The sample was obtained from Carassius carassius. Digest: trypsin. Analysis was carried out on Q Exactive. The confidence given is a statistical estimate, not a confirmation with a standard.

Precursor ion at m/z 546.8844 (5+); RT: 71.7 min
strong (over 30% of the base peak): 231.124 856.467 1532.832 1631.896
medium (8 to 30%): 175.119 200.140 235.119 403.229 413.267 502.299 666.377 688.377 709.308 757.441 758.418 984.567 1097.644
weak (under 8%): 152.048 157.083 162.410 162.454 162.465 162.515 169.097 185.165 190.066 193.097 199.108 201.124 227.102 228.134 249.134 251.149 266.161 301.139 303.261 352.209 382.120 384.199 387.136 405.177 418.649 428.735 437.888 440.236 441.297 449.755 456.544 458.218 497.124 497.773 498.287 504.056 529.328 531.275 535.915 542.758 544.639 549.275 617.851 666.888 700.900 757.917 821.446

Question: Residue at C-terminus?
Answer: R, that is, arginine.

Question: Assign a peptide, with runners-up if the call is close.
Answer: KHPEC(cam)GYNLVNSPHLKPAWVLDR (high, 99%)

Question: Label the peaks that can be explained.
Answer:
PA internal: 169.097
y1+: 175.119
PE-CO internal: 199.108
NL-CO internal: 200.140
PE internal: 227.102
NL internal: 228.134
HP internal: 235.119
b2-NH3+: 249.134
HL internal: 251.149
b2+: 266.161
PEC(cam) internal: 387.136
y3+: 403.229
y7++: 428.735
y4+: 502.299
y14+++: 544.639
y10++: 617.851
y11++: 666.377
y5+: 688.377
b6+: 709.308
y13-H2O++: 757.917
y13-H2O++ iso1: 758.418
y7+: 856.467
y8+: 984.567
y9+: 1097.644
y13+: 1532.832
y14+: 1631.896

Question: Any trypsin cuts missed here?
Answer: 1, C-terminal to K1.

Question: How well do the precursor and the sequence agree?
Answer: Referenced to the computed m/z of 546.8845, the error is -0.1 ppm.